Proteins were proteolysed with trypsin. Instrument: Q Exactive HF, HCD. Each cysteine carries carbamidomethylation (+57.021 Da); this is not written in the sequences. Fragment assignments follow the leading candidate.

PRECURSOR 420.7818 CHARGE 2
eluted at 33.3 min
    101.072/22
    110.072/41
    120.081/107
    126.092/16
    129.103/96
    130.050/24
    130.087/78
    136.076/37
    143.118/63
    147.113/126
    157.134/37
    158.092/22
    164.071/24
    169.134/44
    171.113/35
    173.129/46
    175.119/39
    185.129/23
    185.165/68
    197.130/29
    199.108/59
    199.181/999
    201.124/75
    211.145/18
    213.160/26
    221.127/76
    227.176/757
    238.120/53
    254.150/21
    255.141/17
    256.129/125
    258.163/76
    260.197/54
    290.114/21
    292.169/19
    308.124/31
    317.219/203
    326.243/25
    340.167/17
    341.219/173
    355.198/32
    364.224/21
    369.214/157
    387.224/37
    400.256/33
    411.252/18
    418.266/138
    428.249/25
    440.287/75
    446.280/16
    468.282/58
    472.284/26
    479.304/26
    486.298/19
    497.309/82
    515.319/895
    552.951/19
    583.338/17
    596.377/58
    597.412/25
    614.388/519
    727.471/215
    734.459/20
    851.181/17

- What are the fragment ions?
  y1+ = 147.113 | y2+ = 260.197 | y3+ = 317.219 | y4+ = 418.266 | y5+ = 515.319 | y5++ = 258.163 | y6+ = 614.388 | y7+ = 727.471 | b2+ = 227.176 | b3+ = 326.243 | y1-H2O+ = 129.103 | y1-NH3+ = 130.087 | y4-H2O+ = 400.256 | y4-NH3++ = 201.124 | y5-H2O+ = 497.309 | y6-H2O+ = 596.377 | a2+ = 199.181 | GL-CO internal = 143.118 | VP-CO internal = 169.134 | GL internal = 171.113 | LV-CO internal = 185.165 | VP internal = 197.130 | PT internal = 199.108 | LV internal = 213.160 | PTG-H2O internal = 238.120 | PTG internal = 256.129 | VPTG internal = 355.198 | PTGL internal = 369.214

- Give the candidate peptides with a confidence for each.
  ILVPTGLK - 99%